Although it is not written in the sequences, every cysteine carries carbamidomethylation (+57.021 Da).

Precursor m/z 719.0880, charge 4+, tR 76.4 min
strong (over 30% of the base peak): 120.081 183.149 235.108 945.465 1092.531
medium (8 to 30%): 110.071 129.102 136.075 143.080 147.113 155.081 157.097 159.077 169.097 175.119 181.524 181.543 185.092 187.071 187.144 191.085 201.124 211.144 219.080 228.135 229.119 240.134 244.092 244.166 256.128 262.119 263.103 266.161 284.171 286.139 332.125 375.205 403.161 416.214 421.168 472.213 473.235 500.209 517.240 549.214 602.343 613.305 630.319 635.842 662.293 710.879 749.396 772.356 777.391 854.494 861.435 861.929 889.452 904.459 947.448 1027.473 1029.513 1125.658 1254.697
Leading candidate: DFSAVEGVSMEPGTFNLFPCYQIHK (prob. 90%)
Mods: only the fixed ones; Formula: C130H189N31O39S2; Mass error: +1.0 ppm; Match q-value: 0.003; Source protein: Collagen alpha-1(XIV) chain (Col14a1, Q80X19); Taxon: Mus musculus; Neutral mass: 2872.323 Da; Residues whose order the peaks leave open: D1-F2, S3-A4, V5-E11, P12-L17, P19-I23
What each peak is: 147.11 -> y1, 284.17 -> y2, 945.47 -> y7, 473.24 -> y7(2+), 1092.53 -> y8, 861.44 -> y14(2+), 263.10 -> b2, 421.17 -> b4, 129.10 -> y1-H2O, 266.16 -> y2-H2O, 332.13 -> b3-H2O, 403.16 -> b4-H2O, 235.11 -> a2, 256.13 -> internal PGT, 286.14 -> internal VEG, 375.21 -> internal FNL, 517.24 -> internal PGTFN, 549.21 -> internal PCYQ, 662.29 -> internal PCYQI, 110.07 -> H immonium, 120.08 -> F immonium, 136.08 -> Y immonium

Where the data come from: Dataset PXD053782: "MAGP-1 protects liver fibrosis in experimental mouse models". Organism(s): Mus musculus. Sample details: material: liver extracellular matrix scaffold; genotype: wild type (Mfap2+/+ littermate); treatment: carbon tetrachloride (CCl4) injection; time: 8 weeks of CCl4; extract: decellularized insoluble matrix, in-solution digest. Protein cleavage by trypsin. For these measurements the instrument was LTQ Orbitrap Elite and fragmentation was done by HCD.